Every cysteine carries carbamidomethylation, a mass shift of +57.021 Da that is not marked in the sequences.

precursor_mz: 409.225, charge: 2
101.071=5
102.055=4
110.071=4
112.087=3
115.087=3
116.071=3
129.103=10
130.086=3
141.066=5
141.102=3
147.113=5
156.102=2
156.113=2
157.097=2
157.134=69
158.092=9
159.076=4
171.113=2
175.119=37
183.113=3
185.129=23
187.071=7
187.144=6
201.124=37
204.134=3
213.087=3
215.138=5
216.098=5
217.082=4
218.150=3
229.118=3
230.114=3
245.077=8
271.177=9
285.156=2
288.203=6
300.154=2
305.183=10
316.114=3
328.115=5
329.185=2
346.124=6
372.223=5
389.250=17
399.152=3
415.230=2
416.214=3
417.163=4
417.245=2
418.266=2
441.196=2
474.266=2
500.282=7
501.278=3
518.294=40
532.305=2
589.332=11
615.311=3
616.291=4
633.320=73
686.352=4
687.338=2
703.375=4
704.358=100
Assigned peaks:
175.119 y1 +R
288.203 y2 +L
389.250 y3 +T
518.294 y4 +E
633.320 y5 +D
704.358 y6 +A
185.129 b2 +IA
300.154 b3 +D
158.092 y1-NH3
271.177 y2-NH3
372.223 y3-NH3
500.282 y4-H2O
615.311 y5-H2O
616.291 y5-NH3
686.352 y6-H2O
687.338 y6-NH3
157.134 a2
159.076 int. AD-CO
187.071 int. AD
187.144 int. TL-CO
215.138 int. TL
217.082 int. DE-CO
245.077 int. DE
316.114 int. ADE
328.115 int. DET-H2O
346.124 int. DET
417.163 int. ADET
102.055 Imm-E
112.087 Imm-R-NH3
Peptide matches:
1. IADETLR: 0.99
Mods: none
Matched intensity: 75%
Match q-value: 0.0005
Protein match: Glutathione hydrolase proenzyme (ggt_1, A0ABR4RG73)
Residues: 498-504
Taxon: Bordetella bronchiseptica
Precursor neutral mass: 816.435 Da
Residues whose order the peaks leave open: none

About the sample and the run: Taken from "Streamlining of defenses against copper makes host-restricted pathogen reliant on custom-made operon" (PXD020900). The sample was taken from Bordetella bronchiseptica. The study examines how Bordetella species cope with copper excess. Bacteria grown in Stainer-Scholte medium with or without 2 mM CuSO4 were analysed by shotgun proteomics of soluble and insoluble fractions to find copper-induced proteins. Proteins were proteolysed with trypsin. These spectra were measured on Q Exactive.